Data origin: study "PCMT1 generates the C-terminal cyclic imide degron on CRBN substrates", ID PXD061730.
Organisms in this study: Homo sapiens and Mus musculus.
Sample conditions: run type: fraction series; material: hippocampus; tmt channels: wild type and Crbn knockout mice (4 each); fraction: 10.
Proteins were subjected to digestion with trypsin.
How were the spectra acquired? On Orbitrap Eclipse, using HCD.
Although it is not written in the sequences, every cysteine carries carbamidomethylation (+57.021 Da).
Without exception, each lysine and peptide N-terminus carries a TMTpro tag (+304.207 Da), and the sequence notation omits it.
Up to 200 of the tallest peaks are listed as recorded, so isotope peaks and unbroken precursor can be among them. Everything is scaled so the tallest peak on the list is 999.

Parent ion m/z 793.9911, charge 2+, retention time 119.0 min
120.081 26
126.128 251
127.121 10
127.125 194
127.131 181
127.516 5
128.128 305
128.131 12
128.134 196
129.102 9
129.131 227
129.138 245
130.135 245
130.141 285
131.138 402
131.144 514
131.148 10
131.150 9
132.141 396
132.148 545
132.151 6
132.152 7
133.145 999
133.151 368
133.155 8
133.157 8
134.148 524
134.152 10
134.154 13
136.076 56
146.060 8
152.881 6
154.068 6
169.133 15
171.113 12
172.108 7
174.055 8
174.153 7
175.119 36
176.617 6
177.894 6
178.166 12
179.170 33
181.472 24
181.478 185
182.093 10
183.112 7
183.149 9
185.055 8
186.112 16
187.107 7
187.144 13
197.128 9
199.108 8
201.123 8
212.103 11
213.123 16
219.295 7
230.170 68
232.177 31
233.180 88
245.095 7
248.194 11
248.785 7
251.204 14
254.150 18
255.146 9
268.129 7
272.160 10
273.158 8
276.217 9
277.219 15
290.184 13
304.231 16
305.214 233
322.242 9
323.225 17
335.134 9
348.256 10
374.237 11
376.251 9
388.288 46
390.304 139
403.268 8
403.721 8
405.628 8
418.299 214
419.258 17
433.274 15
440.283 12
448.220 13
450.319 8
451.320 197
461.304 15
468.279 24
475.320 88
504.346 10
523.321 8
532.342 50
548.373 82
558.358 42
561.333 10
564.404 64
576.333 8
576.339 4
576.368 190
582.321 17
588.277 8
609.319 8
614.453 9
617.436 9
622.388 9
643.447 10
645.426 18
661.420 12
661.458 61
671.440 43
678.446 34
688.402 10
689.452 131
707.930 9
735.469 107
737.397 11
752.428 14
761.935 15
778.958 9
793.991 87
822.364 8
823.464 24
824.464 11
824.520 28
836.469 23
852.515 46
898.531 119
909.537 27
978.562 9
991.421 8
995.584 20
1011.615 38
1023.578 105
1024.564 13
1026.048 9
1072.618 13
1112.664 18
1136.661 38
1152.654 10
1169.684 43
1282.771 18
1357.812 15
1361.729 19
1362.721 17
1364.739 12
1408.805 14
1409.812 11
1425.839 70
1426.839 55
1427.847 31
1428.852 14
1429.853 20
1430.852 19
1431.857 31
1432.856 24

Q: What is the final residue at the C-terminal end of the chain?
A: Lysine [K].

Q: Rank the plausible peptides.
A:
1) IGTIYGNLK [99%]

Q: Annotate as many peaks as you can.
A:
reporter 126.128
reporter 127.121
reporter 127.125
reporter 127.131
reporter 128.128
reporter 128.131
reporter 128.134
reporter 129.131
reporter 129.138
reporter 130.135
reporter 130.141
reporter 131.138
reporter 131.144
reporter 131.148
reporter 131.150
reporter 132.141
reporter 132.148
reporter 132.151
reporter 132.152
reporter 133.145
reporter 133.151
reporter 133.155
reporter 133.157
reporter 134.148
reporter 134.152
reporter 134.154
imm(Y) 136.076
internal GTI-H2O 254.150
internal GTI 272.160
tag ion 305.214
internal YGN 335.134
a1 390.304
b1 418.299
internal IYGN 448.220
y1 451.320
b2 475.320
a3 548.373
b3-H2O 558.358
y2 564.404
y8-H2O^2 576.339
b3 576.368
y3-NH3 661.420
a4 661.458
b4-H2O 671.440
y3 678.446
b4 689.452
y4 735.469
parent^2 793.991
a5 824.520
b5 852.515
y5 898.531
b6 909.537
a7 995.584
y6 1011.615
b7 1023.578
y7 1112.664
b8 1136.661
y8-NH3 1152.654
y8 1169.684

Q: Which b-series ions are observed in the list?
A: b1, b2, b3, b4, b5, b6, b7 and b8.